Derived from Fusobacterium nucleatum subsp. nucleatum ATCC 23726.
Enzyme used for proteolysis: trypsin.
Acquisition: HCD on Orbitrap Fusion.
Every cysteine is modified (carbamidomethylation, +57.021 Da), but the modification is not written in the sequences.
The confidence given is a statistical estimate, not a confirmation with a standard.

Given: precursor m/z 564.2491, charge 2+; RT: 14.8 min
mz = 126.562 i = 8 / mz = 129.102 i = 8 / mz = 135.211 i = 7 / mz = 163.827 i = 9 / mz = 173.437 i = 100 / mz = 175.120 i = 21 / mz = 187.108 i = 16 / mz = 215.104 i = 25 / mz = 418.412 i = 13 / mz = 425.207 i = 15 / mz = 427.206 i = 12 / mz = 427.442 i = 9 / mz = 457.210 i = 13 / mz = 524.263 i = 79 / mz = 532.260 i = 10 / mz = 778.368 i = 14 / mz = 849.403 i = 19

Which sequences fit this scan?
- VDAGNM[Oxidation]PHDR, probability 0.99

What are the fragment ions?
175.120 -> y1 | 427.206 -> y3 | 524.263 -> y4 | 215.104 -> b2 | 457.210 -> b5 | 778.368 -> y7-CH4SO | 849.403 -> y8-CH4SO | 187.108 -> a2

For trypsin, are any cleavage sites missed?
None.

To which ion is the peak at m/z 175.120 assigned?
For m/z 175.120, the assignment is y1: the last residue (R), charge 1+.